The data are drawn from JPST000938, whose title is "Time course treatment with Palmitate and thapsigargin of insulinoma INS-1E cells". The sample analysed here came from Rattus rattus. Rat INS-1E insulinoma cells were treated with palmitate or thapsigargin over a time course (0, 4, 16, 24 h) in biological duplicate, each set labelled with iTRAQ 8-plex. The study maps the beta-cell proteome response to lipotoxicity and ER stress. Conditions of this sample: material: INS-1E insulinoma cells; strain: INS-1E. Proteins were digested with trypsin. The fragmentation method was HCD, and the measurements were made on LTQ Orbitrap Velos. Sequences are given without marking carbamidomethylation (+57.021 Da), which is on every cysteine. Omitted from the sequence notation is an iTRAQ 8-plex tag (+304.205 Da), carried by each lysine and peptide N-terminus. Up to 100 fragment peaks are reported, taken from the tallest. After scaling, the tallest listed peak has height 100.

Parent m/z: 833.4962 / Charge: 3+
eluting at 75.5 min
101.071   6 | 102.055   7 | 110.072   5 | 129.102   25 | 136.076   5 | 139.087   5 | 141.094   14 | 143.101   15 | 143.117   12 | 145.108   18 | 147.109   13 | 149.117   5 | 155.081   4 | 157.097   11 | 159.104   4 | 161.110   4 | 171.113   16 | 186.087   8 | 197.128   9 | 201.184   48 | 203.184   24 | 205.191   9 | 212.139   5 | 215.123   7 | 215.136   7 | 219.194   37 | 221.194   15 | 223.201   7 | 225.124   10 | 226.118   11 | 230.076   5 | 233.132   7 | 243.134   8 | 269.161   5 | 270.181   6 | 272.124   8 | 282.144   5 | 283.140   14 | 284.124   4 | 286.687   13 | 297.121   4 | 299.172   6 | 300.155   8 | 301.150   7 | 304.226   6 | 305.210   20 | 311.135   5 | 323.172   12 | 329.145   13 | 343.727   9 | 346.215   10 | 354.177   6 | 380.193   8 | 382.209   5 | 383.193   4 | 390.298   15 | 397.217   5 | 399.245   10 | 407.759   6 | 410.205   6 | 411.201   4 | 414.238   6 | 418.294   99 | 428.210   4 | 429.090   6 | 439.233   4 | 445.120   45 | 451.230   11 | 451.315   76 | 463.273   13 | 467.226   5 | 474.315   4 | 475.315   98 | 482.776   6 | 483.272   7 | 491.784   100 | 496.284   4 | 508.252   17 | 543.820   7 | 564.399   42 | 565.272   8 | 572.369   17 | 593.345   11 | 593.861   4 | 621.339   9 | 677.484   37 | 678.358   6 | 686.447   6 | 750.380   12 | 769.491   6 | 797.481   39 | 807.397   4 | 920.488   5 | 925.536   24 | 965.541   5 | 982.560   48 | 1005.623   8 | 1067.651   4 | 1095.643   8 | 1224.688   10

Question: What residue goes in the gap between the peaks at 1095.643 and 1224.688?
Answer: That is a gap of 129.045, so it matches glutamate (E) (residue mass 129.043).

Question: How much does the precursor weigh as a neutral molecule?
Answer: Using (m/z − 1.00728) × 3, the mass is 2497.467 Da.

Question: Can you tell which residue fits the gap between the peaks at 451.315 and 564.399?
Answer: The spacing of 113.084 matches leucine or isoleucine (L/I), whose residue mass is 113.084.

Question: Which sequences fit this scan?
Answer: LGPPQQGLELGVGDGVLLK (confidence 0.99)

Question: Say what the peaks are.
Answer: [(101.071, "imm. Q"), (102.055, "imm. E"), (230.076, "int(GDG)"), (270.181, "int(LGV)"), (272.124, "int(VGD)"), (282.144, "int(GLE-H2O)"), (299.172, "int(QGL)"), (300.155, "int(GLE)"), (305.210, "intact tag"), (323.172, "int(PPQ)"), (329.145, "int(GVGD)"), (354.177, "int(PQQ)"), (380.193, "int(GPPQ)"), (390.298, "a1+"), (411.201, "int(PQQG)"), (418.294, "b1+"), (428.210, "int(QGLE)"), (451.230, "int(PPQQ)"), (451.315, "y1+"), (475.315, "b2+"), (508.252, "int(PPQQG)"), (564.399, "y2+"), (572.369, "b3+"), (621.339, "int(PPQQGL)"), (677.484, "y3+"), (769.491, "a5+"), (797.481, "b5+"), (925.536, "b6+"), (965.541, "b7-NH3+"), (982.560, "b7+"), (1005.623, "y7+"), (1067.651, "a8+"), (1095.643, "b8+"), (1224.688, "b9+")]

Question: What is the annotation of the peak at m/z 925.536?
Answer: The peak at m/z 925.536 comes from b6+, that is, the first 6 residues (LGPPQQ), charge 1+.

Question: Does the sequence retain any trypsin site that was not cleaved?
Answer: It has none.